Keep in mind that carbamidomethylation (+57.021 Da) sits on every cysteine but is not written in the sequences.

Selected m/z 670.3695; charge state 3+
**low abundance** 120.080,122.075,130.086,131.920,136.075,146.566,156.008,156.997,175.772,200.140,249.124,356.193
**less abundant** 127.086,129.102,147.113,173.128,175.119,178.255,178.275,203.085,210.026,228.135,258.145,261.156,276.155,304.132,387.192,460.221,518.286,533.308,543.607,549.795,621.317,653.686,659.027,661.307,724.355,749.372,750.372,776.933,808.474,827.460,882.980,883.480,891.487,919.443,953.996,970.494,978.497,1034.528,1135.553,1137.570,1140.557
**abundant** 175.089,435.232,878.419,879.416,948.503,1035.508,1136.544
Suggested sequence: INQTVEILKHTVDIEEK [high]
PTMs: none
Error: +1.3 ppm
Intensity explained: 29%
Bonds covered: 9 of 16
Order not shown by the fragments: V5-L8, H10-D13, I14-E15
Interpreted peaks:
  948.503 y16++
  827.460 y14++
  776.933 y13++
  970.494 y8
  883.480 y15-NH3++ isotope
  891.487 y15++
  147.113 y1
  518.286 y4
  882.980 y15-NH3++
  228.135 b2
  129.102 y1-H2O
  549.795 y9++
  276.155 y2
  387.192 y3-H2O
  258.145 y2-H2O
  356.193 b3
  200.140 a2
  130.086 y1-NH3
Probably co-isolated: AMTGVEQWPYR, 2+, precursor 669.32. Ions: y1 175.119, b2 203.085, b3 304.132, y3 435.232, b5 460.221, y4 621.317, y5 749.372, y6 878.419, y9 1135.553

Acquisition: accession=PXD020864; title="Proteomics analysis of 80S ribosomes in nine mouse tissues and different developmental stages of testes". The sample originates from Mus musculus. Conditions of this sample: material: brain; time: adult; extract: 80S ribosome (monosome) proteins. Protease for the digest: trypsin. The measurements used Orbitrap Fusion Lumos as the mass spectrometer and HCD for fragmentation.